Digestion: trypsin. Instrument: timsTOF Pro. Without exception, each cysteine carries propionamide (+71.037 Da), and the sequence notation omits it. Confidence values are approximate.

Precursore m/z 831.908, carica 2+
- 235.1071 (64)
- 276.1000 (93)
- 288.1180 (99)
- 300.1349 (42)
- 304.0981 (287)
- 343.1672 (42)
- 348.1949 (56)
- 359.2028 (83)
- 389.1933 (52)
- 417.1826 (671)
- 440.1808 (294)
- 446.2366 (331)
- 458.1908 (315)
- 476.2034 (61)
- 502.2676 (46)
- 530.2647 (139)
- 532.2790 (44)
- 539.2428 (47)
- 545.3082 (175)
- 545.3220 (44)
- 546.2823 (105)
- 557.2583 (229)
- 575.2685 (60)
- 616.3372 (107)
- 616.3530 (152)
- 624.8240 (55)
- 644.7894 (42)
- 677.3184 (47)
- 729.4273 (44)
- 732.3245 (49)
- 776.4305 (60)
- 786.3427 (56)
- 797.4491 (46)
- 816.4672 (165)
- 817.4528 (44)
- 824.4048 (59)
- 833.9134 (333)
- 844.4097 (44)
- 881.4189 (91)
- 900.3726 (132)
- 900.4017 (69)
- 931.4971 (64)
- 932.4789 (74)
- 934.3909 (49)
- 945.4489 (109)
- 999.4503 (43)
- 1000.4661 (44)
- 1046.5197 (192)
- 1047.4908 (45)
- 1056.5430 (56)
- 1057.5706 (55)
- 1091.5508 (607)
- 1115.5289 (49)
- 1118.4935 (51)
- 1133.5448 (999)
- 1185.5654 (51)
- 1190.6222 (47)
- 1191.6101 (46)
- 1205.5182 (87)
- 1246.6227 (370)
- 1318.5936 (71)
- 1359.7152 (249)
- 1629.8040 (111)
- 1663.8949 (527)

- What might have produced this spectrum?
  1. CELLSDDSLAVSSPR, 99%

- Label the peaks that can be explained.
  359.2028 -> y3, 446.2366 -> y4, 545.3082 -> y5, 616.3372 -> y6, 729.4273 -> y7, 816.4672 -> y8, 931.4971 -> y9, 1046.5197 -> y10, 1133.5448 -> y11, 1246.6227 -> y12, 1359.7152 -> y13, 304.0981 -> b2, 417.1826 -> b3, 530.2647 -> b4, 732.3245 -> b6, 934.3909 -> b8, 1118.4935 -> b10, 1115.5289 -> y11-H2O, 276.1000 -> a2, 502.2676 -> a4

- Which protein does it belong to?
  Acylamino-acid-releasing enzyme (APEH, P13798), residues 292 to 306.